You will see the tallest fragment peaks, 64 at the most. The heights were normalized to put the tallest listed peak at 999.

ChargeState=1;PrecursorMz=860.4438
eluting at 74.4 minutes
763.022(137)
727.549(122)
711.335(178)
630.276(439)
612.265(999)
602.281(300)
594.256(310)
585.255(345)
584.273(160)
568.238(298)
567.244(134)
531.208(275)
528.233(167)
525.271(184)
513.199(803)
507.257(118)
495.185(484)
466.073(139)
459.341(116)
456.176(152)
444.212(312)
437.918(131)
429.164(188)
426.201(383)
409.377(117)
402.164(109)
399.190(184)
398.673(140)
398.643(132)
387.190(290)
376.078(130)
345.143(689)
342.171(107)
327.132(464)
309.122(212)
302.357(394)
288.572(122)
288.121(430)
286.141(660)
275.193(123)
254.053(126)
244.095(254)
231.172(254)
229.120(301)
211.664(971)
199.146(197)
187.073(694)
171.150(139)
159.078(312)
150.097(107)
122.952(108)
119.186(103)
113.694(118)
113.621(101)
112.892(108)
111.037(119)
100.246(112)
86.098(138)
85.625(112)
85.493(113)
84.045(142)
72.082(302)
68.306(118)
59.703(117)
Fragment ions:
- y2, 231.172
- b2, 187.073
- b3, 244.095
- b4, 345.143
- b5, 402.164
- b6, 531.208
- b7, 630.276
- b4-H2O, 327.132
- b6-H2O, 513.199
- b7-H2O, 612.265
- b8-H2O, 711.335
- a2, 159.078
- a7, 602.281
- internal-GEV, 286.141
- internal-EGT, 288.121
- internal-TGEV, 387.190
- V immonium, 72.082
- E-H2O immonium, 84.045
- L/I immonium, 86.098
Putative peptide: GEGTGEVVL, probability 0.99
Chemical formula: C36H61N9O15
Calculated mass: 859.4287 Da
Bond coverage: 6 of 8
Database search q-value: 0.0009
Protein match: Intraflagellar transport protein 57 homolog (IFT57, Q9NWB7)
Protein positions: 22-30

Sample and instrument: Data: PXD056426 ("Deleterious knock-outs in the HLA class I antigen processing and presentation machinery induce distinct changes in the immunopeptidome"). Sample species: Homo sapiens. Sample conditions: strain: HAP1; material: cultured cells; extract: HLA class I immunopeptides (W6/32 immunoprecipitation). The peptides were not produced by a protease digestion step. Recorded with HCD fragmentation (instrument: Q Exactive HF).